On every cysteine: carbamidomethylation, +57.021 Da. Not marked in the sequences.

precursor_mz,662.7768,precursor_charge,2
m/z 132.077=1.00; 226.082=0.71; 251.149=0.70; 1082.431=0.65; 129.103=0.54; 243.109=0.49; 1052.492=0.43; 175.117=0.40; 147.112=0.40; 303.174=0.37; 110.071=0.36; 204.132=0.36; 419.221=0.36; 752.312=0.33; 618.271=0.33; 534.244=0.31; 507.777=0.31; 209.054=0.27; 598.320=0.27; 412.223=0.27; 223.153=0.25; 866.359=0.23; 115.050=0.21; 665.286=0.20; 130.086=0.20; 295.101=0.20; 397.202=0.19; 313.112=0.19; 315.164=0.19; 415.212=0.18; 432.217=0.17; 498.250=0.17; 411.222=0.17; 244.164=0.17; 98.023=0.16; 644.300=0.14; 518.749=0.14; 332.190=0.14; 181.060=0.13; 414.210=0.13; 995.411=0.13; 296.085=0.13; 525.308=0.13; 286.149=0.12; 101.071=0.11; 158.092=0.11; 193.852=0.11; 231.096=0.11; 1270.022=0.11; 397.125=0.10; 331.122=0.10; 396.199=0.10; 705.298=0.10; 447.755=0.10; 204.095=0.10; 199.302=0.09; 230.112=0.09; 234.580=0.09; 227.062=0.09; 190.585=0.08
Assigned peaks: 147.112 y1; 204.132 y2; 332.190 y3; 419.221 y4; 534.244 y5; 665.286 y6; 752.312 y7; 866.359 y8; 1082.431 y10; 243.109 b2; 129.103 y1-H2O; 130.086 y1-NH3; 315.164 y3-NH3; 226.082 b2-NH3; 313.112 b3-NH3; 331.122 int. SEN; 101.071 Imm-Q
Peptide call: NQSENSMDSQGK
Assignment confidence: high
Modifications: none; Bonds covered: 9 of 11; Measured neutral mass: 1323.539 Da

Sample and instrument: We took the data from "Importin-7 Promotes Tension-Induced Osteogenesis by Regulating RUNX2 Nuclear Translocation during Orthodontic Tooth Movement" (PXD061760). Sampled organism(s): Rattus norvegicus. Recorded for this sample: material: bone marrow mesenchymal stem cells (lysate); pull-down: IgG control; extract: immunoprecipitate. The proteins were cleaved with trypsin. Spectrometer: Q Exactive. Charge deconvolution was applied to those fragments whose charge was readable.